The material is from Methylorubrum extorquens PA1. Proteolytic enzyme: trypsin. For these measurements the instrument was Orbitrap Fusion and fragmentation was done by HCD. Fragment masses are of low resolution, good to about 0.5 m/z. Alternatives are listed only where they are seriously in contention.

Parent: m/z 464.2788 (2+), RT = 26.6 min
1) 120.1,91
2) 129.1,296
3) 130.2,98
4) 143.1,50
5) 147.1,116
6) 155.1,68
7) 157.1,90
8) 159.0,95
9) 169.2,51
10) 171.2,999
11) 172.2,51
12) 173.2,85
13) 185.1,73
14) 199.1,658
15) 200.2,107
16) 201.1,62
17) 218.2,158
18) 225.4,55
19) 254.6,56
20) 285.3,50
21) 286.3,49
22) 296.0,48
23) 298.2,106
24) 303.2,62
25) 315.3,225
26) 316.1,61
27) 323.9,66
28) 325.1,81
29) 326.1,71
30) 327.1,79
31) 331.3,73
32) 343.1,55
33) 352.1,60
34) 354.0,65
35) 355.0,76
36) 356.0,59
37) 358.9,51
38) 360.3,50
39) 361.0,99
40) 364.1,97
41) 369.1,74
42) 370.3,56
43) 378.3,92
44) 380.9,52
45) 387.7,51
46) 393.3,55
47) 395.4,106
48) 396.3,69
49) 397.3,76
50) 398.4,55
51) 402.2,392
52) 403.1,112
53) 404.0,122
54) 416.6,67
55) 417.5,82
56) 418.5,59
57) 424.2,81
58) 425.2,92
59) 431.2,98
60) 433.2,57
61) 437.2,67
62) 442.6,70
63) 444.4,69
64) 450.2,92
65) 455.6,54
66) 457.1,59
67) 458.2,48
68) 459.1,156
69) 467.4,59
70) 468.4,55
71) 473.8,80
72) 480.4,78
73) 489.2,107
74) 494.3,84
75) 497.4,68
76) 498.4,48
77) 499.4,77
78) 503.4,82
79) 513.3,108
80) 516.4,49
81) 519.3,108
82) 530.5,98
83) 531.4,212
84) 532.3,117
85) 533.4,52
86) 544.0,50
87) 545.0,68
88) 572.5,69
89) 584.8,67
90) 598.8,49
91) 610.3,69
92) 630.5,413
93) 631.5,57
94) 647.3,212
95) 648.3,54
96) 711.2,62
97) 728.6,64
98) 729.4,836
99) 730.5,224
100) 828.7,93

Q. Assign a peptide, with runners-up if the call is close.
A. VVVVESPAK
P(correct): 99%
Other contenders: none

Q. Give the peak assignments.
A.
- y_1-H2O, 129.1
- y_1, 147.1
- a_2, 171.2
- b_2, 199.1
- y_2, 218.2
- b_3 or y_3-NH3, 298.2
- y_3, 315.3
- b_4, 397.3
- y_4, 402.2
- y_4 isotope, 403.1
- y_5-H2O, 513.3
- y_5, 531.4
- y_6, 630.5
- y_6 isotope, 631.5
- y_7, 729.4
- y_7 isotope, 730.5

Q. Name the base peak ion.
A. The ion a_2 gives the peak at m/z 171.2; it corresponds to the first 2 residues (VV), charge 1+, minus CO.